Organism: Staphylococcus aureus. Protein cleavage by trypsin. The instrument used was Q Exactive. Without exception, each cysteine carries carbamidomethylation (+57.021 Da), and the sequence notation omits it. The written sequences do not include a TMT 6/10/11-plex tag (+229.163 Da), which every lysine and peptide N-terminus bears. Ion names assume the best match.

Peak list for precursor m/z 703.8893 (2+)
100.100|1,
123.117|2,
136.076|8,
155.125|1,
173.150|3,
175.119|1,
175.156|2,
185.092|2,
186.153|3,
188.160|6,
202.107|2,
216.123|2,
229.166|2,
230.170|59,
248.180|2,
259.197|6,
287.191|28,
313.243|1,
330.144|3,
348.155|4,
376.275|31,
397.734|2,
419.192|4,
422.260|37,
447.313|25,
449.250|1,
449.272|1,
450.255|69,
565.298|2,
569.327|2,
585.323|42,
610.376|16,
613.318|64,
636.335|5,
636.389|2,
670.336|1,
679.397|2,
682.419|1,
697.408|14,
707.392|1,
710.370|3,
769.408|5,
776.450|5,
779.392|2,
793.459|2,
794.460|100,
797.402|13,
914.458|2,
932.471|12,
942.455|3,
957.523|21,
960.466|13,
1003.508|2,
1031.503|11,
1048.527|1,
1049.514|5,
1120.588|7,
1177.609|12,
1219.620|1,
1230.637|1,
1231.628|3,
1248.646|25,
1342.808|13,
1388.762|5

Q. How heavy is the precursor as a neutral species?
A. 1405.764 Da, calculated as (m/z − 1.00728) × 2.

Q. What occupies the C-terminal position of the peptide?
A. Lysine [K].

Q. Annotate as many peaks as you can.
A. 376.28 is y1; 447.31 is y2; 610.38 is y3; 697.41 is y4; 794.46 is y5; 397.73 is y5^2+; 957.52 is y6; 1120.59 is y7; 287.19 is b1; 450.26 is b2; 613.32 is b3; 710.37 is b4; 797.40 is b5; 960.47 is b6; 1031.50 is b7; 679.40 is y4-H2O; 776.45 is y5-H2O; 779.39 is b5-H2O; 942.46 is b6-H2O; 259.20 is a1; 422.26 is a2; 585.32 is a3; 769.41 is a5; 932.47 is a6; 1003.51 is a7; 185.09 is int PS; 330.14 is int YPS-H2O; 348.16 is int YPS; 419.19 is int PSYA; 136.08 is imm. Y; 230.17 is tag ion

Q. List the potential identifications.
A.
1) GYYPSYAK, almost certain, 99%

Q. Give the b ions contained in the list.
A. b1, b2, b3, b4, b5, b6 and b7.

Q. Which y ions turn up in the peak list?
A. y1, y2, y3, y4, y5, y6 and y7.

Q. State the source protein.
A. 6-phospho-beta-glucosidase (bglA, A0AAJ5CTC9), residues 273 to 280; it is shared, with other genes numbering 8.